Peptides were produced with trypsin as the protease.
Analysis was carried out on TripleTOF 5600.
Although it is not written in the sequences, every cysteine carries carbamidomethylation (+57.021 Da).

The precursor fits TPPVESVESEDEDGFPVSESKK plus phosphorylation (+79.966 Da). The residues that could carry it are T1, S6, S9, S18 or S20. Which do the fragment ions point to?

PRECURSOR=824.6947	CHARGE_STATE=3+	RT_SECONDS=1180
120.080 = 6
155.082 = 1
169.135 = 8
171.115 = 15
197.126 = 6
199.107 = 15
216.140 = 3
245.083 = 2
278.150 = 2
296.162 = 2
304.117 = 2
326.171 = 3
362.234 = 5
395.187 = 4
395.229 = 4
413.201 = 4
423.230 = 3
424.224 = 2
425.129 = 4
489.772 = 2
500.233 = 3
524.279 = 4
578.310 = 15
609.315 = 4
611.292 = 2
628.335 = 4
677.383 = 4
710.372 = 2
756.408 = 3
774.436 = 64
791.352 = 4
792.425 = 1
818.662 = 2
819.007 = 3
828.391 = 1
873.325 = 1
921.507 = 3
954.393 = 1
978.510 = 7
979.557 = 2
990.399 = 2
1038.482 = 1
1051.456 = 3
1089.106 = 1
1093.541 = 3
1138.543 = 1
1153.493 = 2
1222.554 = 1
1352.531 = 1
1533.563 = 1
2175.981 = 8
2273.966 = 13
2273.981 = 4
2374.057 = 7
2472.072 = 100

Take b6 at 611.292 and b7 at 710.372: this evidence fits S9 and not S6. The assignment to S9 agrees with b2 at 199.107, b5 at 524.279 and y20 at 2273.966, while the assignment to T1 does not. Putting the modification on S9 matches y5 at 578.310, y7 at 774.436 and y9 at 978.510; putting it on S18 does not. The modified residue is S9: TPPVESVES(+79.97)EDEDGFPVSESKK.

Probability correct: 0.95
Fragment ions: imm F (120.080), a2 (171.115), b2 (199.107), b3-H2O (278.150), b3 (296.162), PVE internal (326.171), y3 (362.234), b4 (395.229), PVES internal (413.201), y9++ (489.772), PVSES internal (500.233), b5 (524.279), y5 (578.310), b6 (611.292), y6 (677.383), b7 (710.372), y7 (774.436), precursor-NH3+++ (819.007), y8 (921.507), y9 (978.510), y10 (1093.541), b14-H2O (1533.563), y20-H3PO4 (2175.981), y20 (2273.966), precursor (2472.072)